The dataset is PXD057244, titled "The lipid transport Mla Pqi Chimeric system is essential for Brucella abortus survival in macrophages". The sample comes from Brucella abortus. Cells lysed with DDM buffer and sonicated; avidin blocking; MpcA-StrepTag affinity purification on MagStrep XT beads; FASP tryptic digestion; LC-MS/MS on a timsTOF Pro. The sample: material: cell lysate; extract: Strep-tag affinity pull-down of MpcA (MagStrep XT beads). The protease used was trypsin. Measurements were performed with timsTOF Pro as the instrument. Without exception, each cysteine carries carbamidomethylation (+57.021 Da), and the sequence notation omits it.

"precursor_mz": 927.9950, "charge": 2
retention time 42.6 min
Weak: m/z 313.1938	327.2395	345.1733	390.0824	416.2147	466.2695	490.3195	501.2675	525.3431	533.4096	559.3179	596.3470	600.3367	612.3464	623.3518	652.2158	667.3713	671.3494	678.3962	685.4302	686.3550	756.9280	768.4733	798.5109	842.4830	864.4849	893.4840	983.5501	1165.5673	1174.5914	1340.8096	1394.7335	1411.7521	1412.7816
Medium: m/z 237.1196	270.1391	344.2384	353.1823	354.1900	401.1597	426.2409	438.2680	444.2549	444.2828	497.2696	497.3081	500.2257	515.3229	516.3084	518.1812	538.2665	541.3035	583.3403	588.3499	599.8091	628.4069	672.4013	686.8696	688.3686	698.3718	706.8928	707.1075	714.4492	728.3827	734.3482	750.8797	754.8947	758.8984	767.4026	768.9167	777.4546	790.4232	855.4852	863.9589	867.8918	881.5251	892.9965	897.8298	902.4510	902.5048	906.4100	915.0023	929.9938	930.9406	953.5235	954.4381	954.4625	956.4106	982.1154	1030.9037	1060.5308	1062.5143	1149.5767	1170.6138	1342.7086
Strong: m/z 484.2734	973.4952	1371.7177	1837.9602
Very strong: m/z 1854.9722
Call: ALGLEPTLSAN[Deamidated]DIEALAR 85%
Intensity explained: 33% | Cleavages seen: 7 of 17 | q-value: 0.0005 | Species: Brucella abortus | Precursor neutral mass: 1853.975 Da | Order taken from the database: A1-L4, P6-L8, N11-D12, E14-R18
What each peak is:
* 559.3179 = y5
* 672.4013 = y6
* 902.4510 = y8
* 973.4952 = y9
* 1060.5308 = y10
* 1371.7177 = y13
* 686.3550 = y13++
* 750.8797 = y14++
* 484.2734 = b5
* 953.5235 = b10
* 541.3035 = y5-H2O
* 466.2695 = b5-H2O
* 777.4546 = b8-H2O
* 864.4849 = b9-H2O
* 1165.5673 = b12-H2O
* 1854.9722 = precursor